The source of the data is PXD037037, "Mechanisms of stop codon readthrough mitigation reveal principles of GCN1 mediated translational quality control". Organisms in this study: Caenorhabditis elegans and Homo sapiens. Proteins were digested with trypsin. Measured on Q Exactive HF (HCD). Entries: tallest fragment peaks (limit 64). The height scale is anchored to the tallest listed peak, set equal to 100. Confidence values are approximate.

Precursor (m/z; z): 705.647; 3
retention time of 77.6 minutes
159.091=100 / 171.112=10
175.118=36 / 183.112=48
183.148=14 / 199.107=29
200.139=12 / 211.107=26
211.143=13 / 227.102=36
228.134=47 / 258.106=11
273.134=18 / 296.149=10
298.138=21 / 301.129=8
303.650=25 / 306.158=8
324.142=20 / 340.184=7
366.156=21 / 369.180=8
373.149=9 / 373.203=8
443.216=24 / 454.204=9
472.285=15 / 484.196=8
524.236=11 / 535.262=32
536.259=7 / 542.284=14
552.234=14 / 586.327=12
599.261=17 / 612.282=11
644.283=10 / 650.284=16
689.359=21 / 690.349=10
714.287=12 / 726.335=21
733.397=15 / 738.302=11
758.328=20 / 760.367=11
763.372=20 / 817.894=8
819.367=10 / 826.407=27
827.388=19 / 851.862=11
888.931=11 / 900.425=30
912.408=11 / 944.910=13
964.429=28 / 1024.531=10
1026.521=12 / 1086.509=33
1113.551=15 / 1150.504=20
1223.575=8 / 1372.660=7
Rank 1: LNWGEPMHWHLDM[Oxidation]YNR (confidence 99%)
PTMs: oxidation on M13
Backbone bonds with an ion: 8 of 15
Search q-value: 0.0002
Observed mass: 2113.919 Da
Order not shown by the fragments: L1-N2, W3-E5, P6-M7, H10-L11, M13-N15
Assignments:
159.091=100 [imm(W)] / 171.112=10 [?]
175.118=36 [y1] / 183.112=48 [?]
183.148=14 [?] / 199.107=29 [?]
200.139=12 [a2] / 211.107=26 [b2-NH3]
211.143=13 [?] / 227.102=36 [?]
228.134=47 [b2] / 258.106=11 [?]
273.134=18 [?] / 296.149=10 [?]
298.138=21 [?] / 301.129=8 [?]
303.650=25 [?] / 306.158=8 [?]
324.142=20 [?] / 340.184=7 [?]
366.156=21 [internal PMH] / 369.180=8 [?]
373.149=9 [internal WGE] / 373.203=8 [?]
443.216=24 [?] / 454.204=9 [b4-NH3]
472.285=15 [?] / 484.196=8 [?]
524.236=11 [?] / 535.262=32 [y4-CH4SO]
536.259=7 [?] / 542.284=14 [?]
552.234=14 [internal PMHW] / 586.327=12 [?]
599.261=17 [y4] / 612.282=11 [?]
644.283=10 [y9 2+] / 650.284=16 [y5-CH4SO]
689.359=21 [?] / 690.349=10 [?]
714.287=12 [y5] / 726.335=21 [y11-CH4SO 2+]
733.397=15 [?] / 738.302=11 [?]
758.328=20 [y11 2+] / 760.367=11 [?]
763.372=20 [y6-CH4SO] / 817.894=8 [?]
819.367=10 [?] / 826.407=27 [?]
827.388=19 [?] / 851.862=11 [?]
888.931=11 [?] / 900.425=30 [y7-CH4SO]
912.408=11 [?] / 944.910=13 [?]
964.429=28 [y7] / 1024.531=10 [?]
1026.521=12 [?] / 1086.509=33 [y8-CH4SO]
1113.551=15 [?] / 1150.504=20 [y8]
1223.575=8 [?] / 1372.660=7 [?]
Probably co-isolated: LPEAADFGTTSSLHFVHMR, charge 3, m/z 706.01; its peaks: b2 211.143, y2 306.158, b3 340.184, y3 443.216, y4 542.284, y6 826.407, y8 1026.521